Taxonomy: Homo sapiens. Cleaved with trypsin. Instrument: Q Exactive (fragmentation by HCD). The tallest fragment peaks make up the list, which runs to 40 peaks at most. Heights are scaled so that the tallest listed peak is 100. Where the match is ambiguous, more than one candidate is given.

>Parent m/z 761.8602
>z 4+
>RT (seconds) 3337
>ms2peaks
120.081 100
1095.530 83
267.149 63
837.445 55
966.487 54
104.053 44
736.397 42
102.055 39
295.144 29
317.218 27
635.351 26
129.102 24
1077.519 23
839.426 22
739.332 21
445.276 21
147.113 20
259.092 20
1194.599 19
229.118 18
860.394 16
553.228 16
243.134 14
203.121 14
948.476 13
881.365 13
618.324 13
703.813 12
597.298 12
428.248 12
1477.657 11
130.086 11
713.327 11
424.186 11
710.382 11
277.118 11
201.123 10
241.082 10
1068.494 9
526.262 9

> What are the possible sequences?
FFEEVNDPAKNDALEMVEETTW(+3.99)QGLK 90%

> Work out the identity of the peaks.
147.113 (y1), 317.218 (y3), 445.276 (y4), 635.351 (y5), 736.397 (y6), 837.445 (y7), 966.487 (y8), 1095.530 (y9), 1194.599 (y10), 295.144 (b2), 424.186 (b3), 553.228 (b4), 881.365 (b7), 703.813 (b12++), 1477.657 (b13), 739.332 (b13++), 860.394 (b15++), 129.102 (y1-H2O), 130.086 (y1-NH3), 428.248 (y4-NH3), 618.324 (y5-NH3), 948.476 (y8-H2O), 1077.519 (y9-H2O), 267.149 (a2), 201.123 (internal EV-CO), 229.118 (internal EV), 241.082 (internal EE-H2O), 243.134 (internal LE), 259.092 (internal EE), 277.118 (internal FE), 526.262 (internal PAKND), 597.298 (internal PAKNDA), 102.055 (immonium E), 104.053 (immonium M), 120.081 (immonium F)

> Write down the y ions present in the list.
y1, y3, y4, y5, y6, y7, y8, y9 and y10.